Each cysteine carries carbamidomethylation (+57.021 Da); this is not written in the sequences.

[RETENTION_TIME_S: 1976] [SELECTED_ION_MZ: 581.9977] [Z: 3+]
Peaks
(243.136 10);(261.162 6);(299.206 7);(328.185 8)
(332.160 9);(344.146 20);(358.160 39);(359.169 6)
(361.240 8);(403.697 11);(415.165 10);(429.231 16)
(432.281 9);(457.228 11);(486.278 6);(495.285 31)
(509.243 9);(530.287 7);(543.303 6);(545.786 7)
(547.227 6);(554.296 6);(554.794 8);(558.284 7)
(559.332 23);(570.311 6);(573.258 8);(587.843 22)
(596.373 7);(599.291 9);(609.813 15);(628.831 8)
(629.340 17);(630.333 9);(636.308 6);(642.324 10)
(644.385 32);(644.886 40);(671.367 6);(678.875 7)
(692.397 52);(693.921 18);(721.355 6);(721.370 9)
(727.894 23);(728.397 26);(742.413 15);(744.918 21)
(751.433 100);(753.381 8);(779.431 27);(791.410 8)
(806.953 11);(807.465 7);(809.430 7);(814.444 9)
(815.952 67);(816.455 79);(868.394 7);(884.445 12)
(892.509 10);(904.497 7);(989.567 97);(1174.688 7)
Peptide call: VEEVIGKPLSPYAITK
Estimated probability: 0.99
Other contenders: none
Modifications: none; Formula: C81H134N18O24; Calculated mass: 1742.9818 Da; Share of listed intensity explained: 43%; Backbone bonds with an ion: 10 of 15; Residues the ladder does not order: V1-E3, P11-Y12, I14-K16
What each peak is:
361.240	y3
432.281	y4
692.397	y6
779.431	y7
892.509	y8
989.567	y9
495.285	y9^2
559.332	y10^2
1174.688	y11
587.843	y11^2
644.385	y12^2
693.921	y13^2
358.160	b3
457.228	b4
570.311	b5
486.278	y9-H2O^2
814.444	y15-NH3^2
429.231	a4
299.206	int IGK
332.160	int PYA
644.886	y12^2 13C

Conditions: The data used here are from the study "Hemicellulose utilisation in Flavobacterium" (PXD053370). The sample is from Flavobacterium sp. F52. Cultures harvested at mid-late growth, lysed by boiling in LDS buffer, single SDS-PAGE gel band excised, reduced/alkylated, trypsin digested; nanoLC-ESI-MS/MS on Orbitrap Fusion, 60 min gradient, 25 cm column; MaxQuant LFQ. The proteins were cleaved with trypsin. The mass spectrometer used for acquisition was Orbitrap Fusion.